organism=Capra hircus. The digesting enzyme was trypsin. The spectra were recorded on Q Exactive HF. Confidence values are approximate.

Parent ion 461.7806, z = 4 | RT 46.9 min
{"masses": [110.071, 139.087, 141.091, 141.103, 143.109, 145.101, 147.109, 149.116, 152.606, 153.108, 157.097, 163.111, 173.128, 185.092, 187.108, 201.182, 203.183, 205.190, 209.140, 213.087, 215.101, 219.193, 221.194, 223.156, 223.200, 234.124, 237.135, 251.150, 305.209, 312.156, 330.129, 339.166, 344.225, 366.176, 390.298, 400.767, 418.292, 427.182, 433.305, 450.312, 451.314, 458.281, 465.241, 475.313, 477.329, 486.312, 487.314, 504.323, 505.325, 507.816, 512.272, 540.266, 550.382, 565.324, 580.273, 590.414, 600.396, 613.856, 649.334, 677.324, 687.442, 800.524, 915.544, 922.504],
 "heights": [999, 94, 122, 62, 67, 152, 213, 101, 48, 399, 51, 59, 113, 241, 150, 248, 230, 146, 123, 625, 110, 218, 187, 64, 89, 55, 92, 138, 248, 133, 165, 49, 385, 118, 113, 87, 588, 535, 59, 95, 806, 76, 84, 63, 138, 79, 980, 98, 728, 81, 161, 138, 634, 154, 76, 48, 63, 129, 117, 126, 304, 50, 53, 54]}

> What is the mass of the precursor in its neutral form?
A neutral mass of 1843.093 Da follows from (m/z − 1.00728) × 4.

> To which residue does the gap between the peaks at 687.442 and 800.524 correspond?
The peaks are 113.082 apart, matching leucine or isoleucine (L/I) with residue mass 113.084.

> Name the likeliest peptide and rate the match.
(itraq8)-LSIPDVDLHVK(itraq8)
Match confidence: 99%

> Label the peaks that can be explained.
110.071 immonium H; 185.092 PD-CO internal; 187.108 DV-CO internal; 209.140 HV-CO internal; 213.087 PD internal; 215.101 DV internal; 223.156 LH-CO internal; 237.135 HV internal; 251.150 LH internal; 305.209 cleaved tag; 312.156 PDV internal; 330.129 DVD internal; 344.225 y3++; 366.176 DLH internal; 390.298 a1+; 400.767 y4++; 418.292 b1+; 427.182 PDVD internal; 433.305 y1-H2O+; 451.314 y1+; 458.281 y5++; 465.241 VDLH internal; 477.329 a2+; 487.314 b2-H2O+; 505.325 b2+; 507.816 y6++; 540.266 PDVDL internal; 550.382 y2+; 565.324 y7++; 590.414 a3+; 600.396 b3-H2O+; 613.856 y8++; 677.324 PDVDLH internal; 687.442 y3+; 800.524 y4+; 915.544 y5+

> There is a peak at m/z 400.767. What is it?
m/z 400.767 is y4++: the last 4 residues (LHVK), charge 2+.